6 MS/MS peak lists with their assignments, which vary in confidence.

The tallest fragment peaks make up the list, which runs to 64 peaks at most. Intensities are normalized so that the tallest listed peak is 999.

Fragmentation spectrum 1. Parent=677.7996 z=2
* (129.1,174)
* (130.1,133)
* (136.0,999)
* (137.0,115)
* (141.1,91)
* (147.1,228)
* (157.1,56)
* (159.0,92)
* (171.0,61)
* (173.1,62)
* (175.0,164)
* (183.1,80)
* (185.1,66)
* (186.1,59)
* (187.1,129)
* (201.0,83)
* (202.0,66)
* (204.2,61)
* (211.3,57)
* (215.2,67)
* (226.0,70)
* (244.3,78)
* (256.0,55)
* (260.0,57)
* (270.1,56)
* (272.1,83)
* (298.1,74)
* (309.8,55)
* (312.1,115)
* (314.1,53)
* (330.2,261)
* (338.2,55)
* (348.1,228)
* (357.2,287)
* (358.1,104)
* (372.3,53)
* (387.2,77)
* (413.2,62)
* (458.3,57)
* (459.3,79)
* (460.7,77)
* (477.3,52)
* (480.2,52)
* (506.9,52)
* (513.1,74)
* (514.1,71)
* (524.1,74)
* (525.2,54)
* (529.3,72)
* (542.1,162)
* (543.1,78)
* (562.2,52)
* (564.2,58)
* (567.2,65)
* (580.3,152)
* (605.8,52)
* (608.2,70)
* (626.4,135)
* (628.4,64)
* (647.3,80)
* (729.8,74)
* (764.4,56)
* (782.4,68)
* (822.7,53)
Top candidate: GESNSSS(+79.97)PATPIK
ID confidence: very likely, 90%
Not ruled out: GESNSS(+79.97)SPATPIK, long shot, 5%
PTMs: phosphorylation on S7; Theoretical neutral mass: 1353.5813 Da; Share of listed intensity explained: 20%; From protein: Golgin subfamily A member 3 (Golga3, P55937)
Assignments for the first candidate:
* (129.1,174) "y1-H2O"
* (130.1,133) "?"
* (136.0,999) "?"
* (137.0,115) "?"
* (141.1,91) "?"
* (147.1,228) "y1"
* (157.1,56) "?"
* (159.0,92) "a2"
* (171.0,61) "?"
* (173.1,62) "?"
* (175.0,164) "?"
* (183.1,80) "?"
* (185.1,66) "?"
* (186.1,59) "?"
* (187.1,129) "b2"
* (201.0,83) "?"
* (202.0,66) "?"
* (204.2,61) "?"
* (211.3,57) "?"
* (215.2,67) "?"
* (226.0,70) "?"
* (244.3,78) "?"
* (256.0,55) "b3-H2O"
* (260.0,57) "y2"
* (270.1,56) "?"
* (272.1,83) "?"
* (298.1,74) "?"
* (309.8,55) "?"
* (312.1,115) "?"
* (314.1,53) "?"
* (330.2,261) "?"
* (338.2,55) "?"
* (348.1,228) "?"
* (357.2,287) "y3"
* (358.1,104) "?"
* (372.3,53) "?"
* (387.2,77) "?"
* (413.2,62) "?"
* (458.3,57) "?"
* (459.3,79) "?"
* (460.7,77) "?"
* (477.3,52) "?"
* (480.2,52) "?"
* (506.9,52) "?"
* (513.1,74) "?"
* (514.1,71) "?"
* (524.1,74) "?"
* (525.2,54) "?"
* (529.3,72) "y5"
* (542.1,162) "?"
* (543.1,78) "?"
* (562.2,52) "b6"
* (564.2,58) "?"
* (567.2,65) "?"
* (580.3,152) "?"
* (605.8,52) "?"
* (608.2,70) "?"
* (626.4,135) "y6"
* (628.4,64) "?"
* (647.3,80) "?"
* (729.8,74) "?"
* (764.4,56) "?"
* (782.4,68) "y8-H3PO4"
* (822.7,53) "?"

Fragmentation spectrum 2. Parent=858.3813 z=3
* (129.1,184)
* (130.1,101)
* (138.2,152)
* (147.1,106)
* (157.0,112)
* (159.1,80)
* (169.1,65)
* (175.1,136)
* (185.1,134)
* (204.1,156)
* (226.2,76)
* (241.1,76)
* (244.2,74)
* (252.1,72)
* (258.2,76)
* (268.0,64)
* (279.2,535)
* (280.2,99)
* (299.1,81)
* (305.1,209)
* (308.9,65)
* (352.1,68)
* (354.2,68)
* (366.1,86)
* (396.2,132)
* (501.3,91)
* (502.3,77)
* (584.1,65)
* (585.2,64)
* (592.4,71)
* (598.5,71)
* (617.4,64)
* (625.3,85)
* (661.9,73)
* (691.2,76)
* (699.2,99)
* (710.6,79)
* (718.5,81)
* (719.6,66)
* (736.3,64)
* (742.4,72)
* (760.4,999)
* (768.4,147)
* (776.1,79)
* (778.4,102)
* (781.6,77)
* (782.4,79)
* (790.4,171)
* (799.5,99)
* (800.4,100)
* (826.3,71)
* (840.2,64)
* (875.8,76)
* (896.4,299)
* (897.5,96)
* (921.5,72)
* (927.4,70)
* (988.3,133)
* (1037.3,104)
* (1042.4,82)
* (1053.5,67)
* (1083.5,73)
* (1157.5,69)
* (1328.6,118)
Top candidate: DGS(+79.97)TRLSLDDDGNHNPPSNPVTGK
ID confidence: very likely, 85%
Not ruled out: DGST(+79.97)RLSLDDDGNHNPPSNPVTGK, long shot, 10%; DGSTRLS(+79.97)LDDDGNHNPPSNPVTGK, long shot, 5%
PTMs: phosphorylation on S3; Theoretical neutral mass: 2572.1191 Da; Share of listed intensity explained: 27%; From protein: Bridge-like lipid transfer protein family member 3B (Bltp3b, A2RSJ4)
Assignments for the first candidate:
* (129.1,184) "y1-H2O"
* (130.1,101) "?"
* (138.2,152) "?"
* (147.1,106) "y1"
* (157.0,112) "?"
* (159.1,80) "?"
* (169.1,65) "?"
* (175.1,136) "?"
* (185.1,134) "?"
* (204.1,156) "y2"
* (226.2,76) "?"
* (241.1,76) "?"
* (244.2,74) "?"
* (252.1,72) "?"
* (258.2,76) "?"
* (268.0,64) "?"
* (279.2,535) "?"
* (280.2,99) "?"
* (299.1,81) "b5(2+)"
* (305.1,209) "y3"
* (308.9,65) "?"
* (352.1,68) "?"
* (354.2,68) "?"
* (366.1,86) "?"
* (396.2,132) "?"
* (501.3,91) "y5"
* (502.3,77) "?"
* (584.1,65) "?"
* (585.2,64) "?"
* (592.4,71) "?"
* (598.5,71) "?"
* (617.4,64) "?"
* (625.3,85) "?"
* (661.9,73) "?"
* (691.2,76) "?"
* (699.2,99) "b7-H3PO4"
* (710.6,79) "?"
* (718.5,81) "?"
* (719.6,66) "?"
* (736.3,64) "?"
* (742.4,72) "?"
* (760.4,999) "?"
* (768.4,147) "?"
* (776.1,79) "?"
* (778.4,102) "?"
* (781.6,77) "?"
* (782.4,79) "?"
* (790.4,171) "b15-H3PO4(2+)"
* (799.5,99) "y8"
* (800.4,100) "?"
* (826.3,71) "?"
* (840.2,64) "?"
* (875.8,76) "?"
* (896.4,299) "y9"
* (897.5,96) "y9 isotope"
* (921.5,72) "?"
* (927.4,70) "b9-H3PO4"
* (988.3,133) "?"
* (1037.3,104) "b19(2+)"
* (1042.4,82) "b10-H3PO4"
* (1053.5,67) "?"
* (1083.5,73) "?"
* (1157.5,69) "b11-H3PO4"
* (1328.6,118) "b13-H3PO4"

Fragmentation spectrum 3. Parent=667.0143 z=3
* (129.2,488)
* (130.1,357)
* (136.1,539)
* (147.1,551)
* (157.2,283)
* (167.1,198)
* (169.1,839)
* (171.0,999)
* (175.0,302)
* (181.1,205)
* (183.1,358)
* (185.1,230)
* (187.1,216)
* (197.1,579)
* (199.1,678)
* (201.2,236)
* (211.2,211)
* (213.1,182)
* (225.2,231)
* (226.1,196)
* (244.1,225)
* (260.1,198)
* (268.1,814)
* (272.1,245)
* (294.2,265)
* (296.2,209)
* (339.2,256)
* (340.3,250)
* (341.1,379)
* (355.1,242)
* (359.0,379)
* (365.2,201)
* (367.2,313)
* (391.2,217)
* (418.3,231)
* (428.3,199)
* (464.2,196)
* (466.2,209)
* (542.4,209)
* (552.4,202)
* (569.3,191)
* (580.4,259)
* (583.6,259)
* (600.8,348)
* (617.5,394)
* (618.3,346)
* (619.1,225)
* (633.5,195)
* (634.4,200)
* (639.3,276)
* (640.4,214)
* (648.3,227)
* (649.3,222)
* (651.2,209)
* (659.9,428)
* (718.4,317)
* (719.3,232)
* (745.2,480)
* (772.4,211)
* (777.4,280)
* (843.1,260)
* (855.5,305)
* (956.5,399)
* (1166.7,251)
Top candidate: TPPVAVTS(+79.97)PITHTAQSALK
ID confidence: very likely, 95%
PTMs: phosphorylation on S8; Theoretical neutral mass: 1998.0187 Da; Share of listed intensity explained: 33%; From protein: Neuron navigator 1 (Nav1, Q8CH77)
Assignments:
* (129.2,488) "y1-H2O"
* (130.1,357) "?"
* (136.1,539) "?"
* (147.1,551) "y1"
* (157.2,283) "?"
* (167.1,198) "?"
* (169.1,839) "?"
* (171.0,999) "a2"
* (175.0,302) "?"
* (181.1,205) "b2-H2O"
* (183.1,358) "?"
* (185.1,230) "?"
* (187.1,216) "?"
* (197.1,579) "?"
* (199.1,678) "b2"
* (201.2,236) "?"
* (211.2,211) "?"
* (213.1,182) "?"
* (225.2,231) "?"
* (226.1,196) "?"
* (244.1,225) "?"
* (260.1,198) "y2"
* (268.1,814) "a3"
* (272.1,245) "?"
* (294.2,265) "?"
* (296.2,209) "b3"
* (339.2,256) "?"
* (340.3,250) "?"
* (341.1,379) "?"
* (355.1,242) "?"
* (359.0,379) "?"
* (365.2,201) "?"
* (367.2,313) "?"
* (391.2,217) "?"
* (418.3,231) "y4"
* (428.3,199) "y8(2+)"
* (464.2,196) "?"
* (466.2,209) "b5"
* (542.4,209) "?"
* (552.4,202) "?"
* (569.3,191) "?"
* (580.4,259) "?"
* (583.6,259) "?"
* (600.8,348) "?"
* (617.5,394) "y6"
* (618.3,346) "?"
* (619.1,225) "?"
* (633.5,195) "?"
* (634.4,200) "precursor-H3PO4(3+)"
* (639.3,276) "?"
* (640.4,214) "?"
* (648.3,227) "?"
* (649.3,222) "?"
* (651.2,209) "?"
* (659.9,428) "?"
* (718.4,317) "y7"
* (719.3,232) "?"
* (745.2,480) "?"
* (772.4,211) "?"
* (777.4,280) "?"
* (843.1,260) "?"
* (855.5,305) "y8"
* (956.5,399) "y9"
* (1166.7,251) "y11"

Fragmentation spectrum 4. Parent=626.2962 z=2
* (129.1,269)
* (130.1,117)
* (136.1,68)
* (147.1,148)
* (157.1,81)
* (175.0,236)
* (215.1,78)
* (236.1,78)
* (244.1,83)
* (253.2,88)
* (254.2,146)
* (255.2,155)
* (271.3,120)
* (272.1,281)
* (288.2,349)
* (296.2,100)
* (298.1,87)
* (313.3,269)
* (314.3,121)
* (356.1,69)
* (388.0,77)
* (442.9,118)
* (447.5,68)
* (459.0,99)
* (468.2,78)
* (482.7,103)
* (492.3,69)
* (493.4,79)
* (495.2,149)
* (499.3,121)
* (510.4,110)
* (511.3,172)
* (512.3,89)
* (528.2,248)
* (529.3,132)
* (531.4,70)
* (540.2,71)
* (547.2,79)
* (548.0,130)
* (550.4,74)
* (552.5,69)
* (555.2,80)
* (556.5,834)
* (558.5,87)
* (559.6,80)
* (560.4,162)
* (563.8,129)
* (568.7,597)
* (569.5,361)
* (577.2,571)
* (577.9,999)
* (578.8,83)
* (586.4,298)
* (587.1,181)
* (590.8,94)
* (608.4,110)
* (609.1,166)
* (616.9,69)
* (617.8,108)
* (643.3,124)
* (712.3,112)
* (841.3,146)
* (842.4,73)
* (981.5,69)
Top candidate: RRES(+79.97)PEELR
ID confidence: near certain, 99%
PTMs: phosphorylation on S4; Theoretical neutral mass: 1250.5769 Da; Share of listed intensity explained: 29%; From protein: Formin-1 (Fmn1, Q05860)
Assignments:
* (129.1,269) "a1"
* (130.1,117) "?"
* (136.1,68) "?"
* (147.1,148) "?"
* (157.1,81) "y1-H2O"
* (175.0,236) "y1"
* (215.1,78) "?"
* (236.1,78) "?"
* (244.1,83) "?"
* (253.2,88) "?"
* (254.2,146) "?"
* (255.2,155) "?"
* (271.3,120) "?"
* (272.1,281) "?"
* (288.2,349) "y2"
* (296.2,100) "b2-NH3"
* (298.1,87) "?"
* (313.3,269) "b2"
* (314.3,121) "?"
* (356.1,69) "?"
* (388.0,77) "?"
* (442.9,118) "?"
* (447.5,68) "?"
* (459.0,99) "?"
* (468.2,78) "?"
* (482.7,103) "?"
* (492.3,69) "?"
* (493.4,79) "?"
* (495.2,149) "?"
* (499.3,121) "y8-H3PO4(2+)"
* (510.4,110) "?"
* (511.3,172) "b4-H3PO4"
* (512.3,89) "?"
* (528.2,248) "y4-H2O"
* (529.3,132) "?"
* (531.4,70) "?"
* (540.2,71) "?"
* (547.2,79) "?"
* (548.0,130) "?"
* (550.4,74) "?"
* (552.5,69) "?"
* (555.2,80) "?"
* (556.5,834) "?"
* (558.5,87) "?"
* (559.6,80) "?"
* (560.4,162) "?"
* (563.8,129) "?"
* (568.7,597) "?"
* (569.5,361) "?"
* (577.2,571) "precursor-H3PO4(2+)"
* (577.9,999) "?"
* (578.8,83) "?"
* (586.4,298) "?"
* (587.1,181) "?"
* (590.8,94) "?"
* (608.4,110) "b5-H3PO4"
* (609.1,166) "b4"
* (616.9,69) "?"
* (617.8,108) "?"
* (643.3,124) "y5"
* (712.3,112) "y6-H3PO4"
* (841.3,146) "y7-H3PO4"
* (842.4,73) "y7-H3PO4 isotope"
* (981.5,69) "?"

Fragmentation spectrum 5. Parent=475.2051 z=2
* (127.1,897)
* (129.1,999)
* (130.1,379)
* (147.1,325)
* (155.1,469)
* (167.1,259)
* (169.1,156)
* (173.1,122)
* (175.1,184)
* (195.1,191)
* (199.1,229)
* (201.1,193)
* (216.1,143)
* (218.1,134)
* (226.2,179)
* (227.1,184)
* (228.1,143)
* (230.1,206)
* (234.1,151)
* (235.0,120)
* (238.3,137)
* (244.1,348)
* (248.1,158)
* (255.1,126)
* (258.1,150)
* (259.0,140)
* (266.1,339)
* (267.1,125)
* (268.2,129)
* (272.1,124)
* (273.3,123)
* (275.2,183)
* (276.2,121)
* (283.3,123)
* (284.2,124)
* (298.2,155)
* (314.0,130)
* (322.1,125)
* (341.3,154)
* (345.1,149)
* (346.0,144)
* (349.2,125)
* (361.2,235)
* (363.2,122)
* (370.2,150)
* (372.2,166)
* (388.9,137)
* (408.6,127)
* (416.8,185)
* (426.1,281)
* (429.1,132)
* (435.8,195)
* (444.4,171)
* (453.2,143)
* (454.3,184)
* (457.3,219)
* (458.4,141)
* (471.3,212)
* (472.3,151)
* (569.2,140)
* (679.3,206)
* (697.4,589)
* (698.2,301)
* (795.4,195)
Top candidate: GPPETGS(+79.97)PK
ID confidence: very likely, 85%
Not ruled out: GPPET(+79.97)GSPK, long shot, 15%
PTMs: phosphorylation on S7; Theoretical neutral mass: 948.3954 Da; Share of listed intensity explained: 38%; From protein: Ankyrin-1 (Ank1, Q02357)
Assignments for the first candidate:
* (127.1,897) "a2"
* (129.1,999) "y1-H2O"
* (130.1,379) "?"
* (147.1,325) "y1"
* (155.1,469) "b2"
* (167.1,259) "?"
* (169.1,156) "?"
* (173.1,122) "?"
* (175.1,184) "?"
* (195.1,191) "?"
* (199.1,229) "?"
* (201.1,193) "?"
* (216.1,143) "?"
* (218.1,134) "?"
* (226.2,179) "y2-H2O"
* (227.1,184) "y2-NH3"
* (228.1,143) "?"
* (230.1,206) "?"
* (234.1,151) "b3-H2O"
* (235.0,120) "?"
* (238.3,137) "?"
* (244.1,348) "y2"
* (248.1,158) "?"
* (255.1,126) "?"
* (258.1,150) "?"
* (259.0,140) "?"
* (266.1,339) "?"
* (267.1,125) "?"
* (268.2,129) "?"
* (272.1,124) "?"
* (273.3,123) "?"
* (275.2,183) "?"
* (276.2,121) "?"
* (283.3,123) "?"
* (284.2,124) "?"
* (298.2,155) "?"
* (314.0,130) "?"
* (322.1,125) "?"
* (341.3,154) "?"
* (345.1,149) "?"
* (346.0,144) "?"
* (349.2,125) "?"
* (361.2,235) "?"
* (363.2,122) "?"
* (370.2,150) "y4-H3PO4"
* (372.2,166) "?"
* (388.9,137) "?"
* (408.6,127) "?"
* (416.8,185) "?"
* (426.1,281) "?"
* (429.1,132) "?"
* (435.8,195) "?"
* (444.4,171) "?"
* (453.2,143) "?"
* (454.3,184) "?"
* (457.3,219) "?"
* (458.4,141) "?"
* (471.3,212) "y5-H3PO4"
* (472.3,151) "?"
* (569.2,140) "y5"
* (679.3,206) "?"
* (697.4,589) "y7-H3PO4"
* (698.2,301) "y6"
* (795.4,195) "y7"

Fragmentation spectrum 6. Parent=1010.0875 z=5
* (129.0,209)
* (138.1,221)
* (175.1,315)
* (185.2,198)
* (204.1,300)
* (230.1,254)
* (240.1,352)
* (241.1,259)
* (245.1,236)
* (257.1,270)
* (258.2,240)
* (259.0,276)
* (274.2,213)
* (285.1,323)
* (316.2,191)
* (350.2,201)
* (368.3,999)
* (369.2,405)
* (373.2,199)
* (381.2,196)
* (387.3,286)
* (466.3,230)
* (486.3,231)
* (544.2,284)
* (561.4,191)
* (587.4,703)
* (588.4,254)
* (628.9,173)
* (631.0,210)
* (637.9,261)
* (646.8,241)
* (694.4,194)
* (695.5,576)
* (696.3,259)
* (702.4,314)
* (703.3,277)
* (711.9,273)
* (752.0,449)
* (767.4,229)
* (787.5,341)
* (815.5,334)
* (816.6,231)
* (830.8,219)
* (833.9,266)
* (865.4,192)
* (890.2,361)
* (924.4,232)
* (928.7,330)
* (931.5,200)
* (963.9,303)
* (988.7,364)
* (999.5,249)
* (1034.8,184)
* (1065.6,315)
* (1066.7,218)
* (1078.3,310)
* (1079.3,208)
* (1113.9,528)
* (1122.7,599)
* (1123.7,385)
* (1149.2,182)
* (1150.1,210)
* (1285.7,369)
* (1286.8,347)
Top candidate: unassigned

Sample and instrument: Biological source: Mus musculus. Measurements were performed with Orbitrap Fusion Lumos as the instrument. Fragment tolerance: 0.5 m/z.